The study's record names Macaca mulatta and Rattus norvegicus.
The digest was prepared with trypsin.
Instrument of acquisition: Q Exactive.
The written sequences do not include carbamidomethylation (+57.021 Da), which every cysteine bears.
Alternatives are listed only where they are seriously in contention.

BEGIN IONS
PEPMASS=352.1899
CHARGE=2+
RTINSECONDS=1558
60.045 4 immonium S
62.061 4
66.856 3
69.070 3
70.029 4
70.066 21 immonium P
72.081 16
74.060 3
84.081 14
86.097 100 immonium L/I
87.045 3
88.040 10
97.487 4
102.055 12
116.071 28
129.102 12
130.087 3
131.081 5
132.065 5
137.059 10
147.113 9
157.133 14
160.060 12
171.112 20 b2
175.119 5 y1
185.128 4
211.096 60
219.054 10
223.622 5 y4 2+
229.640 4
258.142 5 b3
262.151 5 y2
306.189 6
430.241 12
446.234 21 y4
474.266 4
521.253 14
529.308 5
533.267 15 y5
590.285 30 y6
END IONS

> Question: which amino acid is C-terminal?
Arginine, symbol R.

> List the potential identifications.
IGSPSSR, strong

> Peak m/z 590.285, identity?
m/z 590.285 is assigned as y6, that is, the last 6 residues (GSPSSR), charge 1+.

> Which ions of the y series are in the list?
y1, y2, y4, y5 and y6.

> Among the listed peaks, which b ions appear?
b2 and b3.

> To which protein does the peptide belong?
UBA domain-containing protein (EGK_00246, G7MH17, Macaca mulatta), residues 3008 to 3014 (not unique: other genes encoding it, 3).